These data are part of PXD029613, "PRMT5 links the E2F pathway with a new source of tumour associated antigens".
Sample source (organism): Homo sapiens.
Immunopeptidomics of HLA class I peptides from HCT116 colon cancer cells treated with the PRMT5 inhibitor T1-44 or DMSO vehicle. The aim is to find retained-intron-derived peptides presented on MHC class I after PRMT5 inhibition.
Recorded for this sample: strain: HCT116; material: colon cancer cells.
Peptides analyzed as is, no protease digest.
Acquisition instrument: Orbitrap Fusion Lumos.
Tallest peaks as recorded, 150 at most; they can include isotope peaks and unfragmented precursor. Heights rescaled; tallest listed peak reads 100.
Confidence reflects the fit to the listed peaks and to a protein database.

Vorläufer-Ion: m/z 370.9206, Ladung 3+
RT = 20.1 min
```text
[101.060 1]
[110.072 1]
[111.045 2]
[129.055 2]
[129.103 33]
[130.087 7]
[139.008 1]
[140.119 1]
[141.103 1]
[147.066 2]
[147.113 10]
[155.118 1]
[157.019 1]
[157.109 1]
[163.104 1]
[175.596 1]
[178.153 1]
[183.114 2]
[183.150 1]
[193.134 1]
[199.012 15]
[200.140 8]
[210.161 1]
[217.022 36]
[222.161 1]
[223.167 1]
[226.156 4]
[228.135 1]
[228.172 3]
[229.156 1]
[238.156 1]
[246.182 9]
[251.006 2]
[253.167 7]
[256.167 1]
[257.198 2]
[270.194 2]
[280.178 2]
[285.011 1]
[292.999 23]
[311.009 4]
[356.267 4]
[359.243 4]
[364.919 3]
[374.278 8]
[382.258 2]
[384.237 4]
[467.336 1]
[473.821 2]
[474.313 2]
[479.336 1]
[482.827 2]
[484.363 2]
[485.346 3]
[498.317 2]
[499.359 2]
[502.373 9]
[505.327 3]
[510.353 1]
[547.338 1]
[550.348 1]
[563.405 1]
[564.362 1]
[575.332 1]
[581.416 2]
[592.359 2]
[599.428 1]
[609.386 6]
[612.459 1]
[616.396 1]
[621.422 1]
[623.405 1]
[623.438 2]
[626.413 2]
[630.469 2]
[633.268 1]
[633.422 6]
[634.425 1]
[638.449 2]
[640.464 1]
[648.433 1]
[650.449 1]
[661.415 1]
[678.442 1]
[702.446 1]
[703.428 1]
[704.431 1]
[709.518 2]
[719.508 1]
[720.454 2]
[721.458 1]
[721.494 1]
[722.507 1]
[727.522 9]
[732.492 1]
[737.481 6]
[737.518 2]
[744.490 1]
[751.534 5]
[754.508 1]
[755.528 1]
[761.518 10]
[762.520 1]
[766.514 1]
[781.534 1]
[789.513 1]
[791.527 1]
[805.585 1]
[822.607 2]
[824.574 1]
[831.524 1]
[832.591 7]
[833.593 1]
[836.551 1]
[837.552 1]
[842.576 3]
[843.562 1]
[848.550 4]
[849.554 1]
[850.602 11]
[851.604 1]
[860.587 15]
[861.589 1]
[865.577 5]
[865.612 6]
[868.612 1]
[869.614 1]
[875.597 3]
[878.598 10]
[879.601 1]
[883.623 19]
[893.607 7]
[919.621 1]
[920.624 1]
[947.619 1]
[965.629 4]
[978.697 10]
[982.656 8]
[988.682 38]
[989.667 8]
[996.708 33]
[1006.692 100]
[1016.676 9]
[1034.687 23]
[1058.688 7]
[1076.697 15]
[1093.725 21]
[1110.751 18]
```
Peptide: NLRPKKKVK
Est. probability: 99%
Not ruled out: nothing close
Formula: C50H95N17O11 | Theoretical neutral mass: 1109.7397 Da | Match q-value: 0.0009 | Observed mass: 1109.740 Da
Assignments:
- 147.113: y1
- 246.182: y2
- 374.278: y3
- 502.373: y4
- 630.469: y5
- 727.522: y6
- 883.623: y7
- 996.708: y8
- 228.135: b2
- 384.237: b3
- 609.386: b5
- 737.481: b6
- 865.577: b7
- 482.827: b8²⁺
- 129.103: y1-H2O
- 130.087: y1-NH3
- 228.172: y2-H2O
- 229.156: y2-NH3
- 356.267: y3-H2O
- 484.363: y4-H2O
- 485.346: y4-NH3
- 592.359: b5-NH3
- 720.454: b6-NH3
- 848.550: b7-NH3
- 947.619: b8-NH3
- 473.821: b8-H2O²⁺
- 474.313: b8-NH3²⁺
- 200.140: a2
- 364.919: parent-H2O³⁺
- 1110.751: parent
- 382.258: internal RPK
- 510.353: internal RPKK
- 581.416: internal PKKKV
- 721.458: b6-NH3 M+1
- 849.554: b7-NH3 M+1